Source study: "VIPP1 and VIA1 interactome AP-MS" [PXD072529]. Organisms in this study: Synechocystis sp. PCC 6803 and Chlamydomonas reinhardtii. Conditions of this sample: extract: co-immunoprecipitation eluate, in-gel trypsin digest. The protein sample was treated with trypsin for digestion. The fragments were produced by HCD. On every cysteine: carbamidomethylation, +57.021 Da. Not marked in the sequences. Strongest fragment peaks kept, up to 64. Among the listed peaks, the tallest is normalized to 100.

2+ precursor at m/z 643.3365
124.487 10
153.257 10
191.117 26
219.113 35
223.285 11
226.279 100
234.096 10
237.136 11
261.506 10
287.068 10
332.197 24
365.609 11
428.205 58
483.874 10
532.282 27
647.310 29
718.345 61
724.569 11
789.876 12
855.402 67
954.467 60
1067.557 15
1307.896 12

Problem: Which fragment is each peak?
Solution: y5 532.282 | y6 +D 647.310 | y7 +A 718.345 | y8 +H 855.402 | y8²⁺ 428.205 | y9 +V 954.467 | y10 +I 1067.557 | b2 +AF 219.113 | b3 +I 332.197 | a2 191.117 | int VH 237.136

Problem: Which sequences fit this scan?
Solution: AFIVHADNVGSR (prob. 0.99)

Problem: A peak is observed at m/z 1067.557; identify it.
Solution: The signal at m/z 1067.557 corresponds to y10, namely the last 10 residues (IVHADNVGSR), charge 1+.

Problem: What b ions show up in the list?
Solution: b2 and b3.

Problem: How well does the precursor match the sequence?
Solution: Calculation gives m/z 643.3360, hence an error of +0.7 ppm.

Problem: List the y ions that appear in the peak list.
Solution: y5, y6, y7, y8, y9 and y10.